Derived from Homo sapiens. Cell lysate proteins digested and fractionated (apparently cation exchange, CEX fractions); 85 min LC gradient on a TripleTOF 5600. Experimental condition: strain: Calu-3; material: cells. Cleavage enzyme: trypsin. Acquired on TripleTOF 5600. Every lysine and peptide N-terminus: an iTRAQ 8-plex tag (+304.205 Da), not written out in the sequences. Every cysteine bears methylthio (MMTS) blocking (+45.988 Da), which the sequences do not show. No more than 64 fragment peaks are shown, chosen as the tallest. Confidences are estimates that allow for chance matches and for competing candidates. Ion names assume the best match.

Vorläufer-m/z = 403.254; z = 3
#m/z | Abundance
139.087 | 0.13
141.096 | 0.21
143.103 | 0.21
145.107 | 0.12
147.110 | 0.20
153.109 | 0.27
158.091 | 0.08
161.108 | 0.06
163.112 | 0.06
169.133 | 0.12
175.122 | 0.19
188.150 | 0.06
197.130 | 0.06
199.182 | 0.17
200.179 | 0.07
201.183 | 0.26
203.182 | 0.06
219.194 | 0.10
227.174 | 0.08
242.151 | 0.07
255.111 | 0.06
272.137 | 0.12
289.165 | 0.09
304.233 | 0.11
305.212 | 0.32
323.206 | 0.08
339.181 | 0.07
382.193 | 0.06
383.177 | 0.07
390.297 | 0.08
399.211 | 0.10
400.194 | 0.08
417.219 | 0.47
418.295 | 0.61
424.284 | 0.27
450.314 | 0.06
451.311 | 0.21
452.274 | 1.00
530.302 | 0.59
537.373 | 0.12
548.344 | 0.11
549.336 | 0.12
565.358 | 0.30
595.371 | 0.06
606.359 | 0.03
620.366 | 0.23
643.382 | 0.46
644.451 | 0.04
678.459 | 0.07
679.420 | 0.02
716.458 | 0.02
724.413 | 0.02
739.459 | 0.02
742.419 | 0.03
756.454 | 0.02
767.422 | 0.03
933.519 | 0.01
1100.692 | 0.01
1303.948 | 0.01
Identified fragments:
158.091: y(1)-NH3
175.122: y(1)
227.174: int. IL
242.151: int. IQ
272.137: y(2)-NH3
289.165: y(2)
305.212: cleaved tag
399.211: y(3)-H2O
400.194: y(3)-NH3
417.219: y(3)
424.284: a(1)
452.274: b(1)
530.302: y(4)
537.373: a(2)
565.358: b(2)
643.382: y(5)
678.459: b(3)
739.459: y(6)-NH3
Proposed peptide: FILIQNR, probability 99%
Modifications: only the fixed ones
Elemental formula: C49[13C]7H94N15[15N]O13
Intensity explained: 51%
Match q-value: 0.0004
From protein: AP-2 complex subunit sigma (AP2S1, P53680)
Species: Homo sapiens
Precursor neutral mass: 1206.740 Da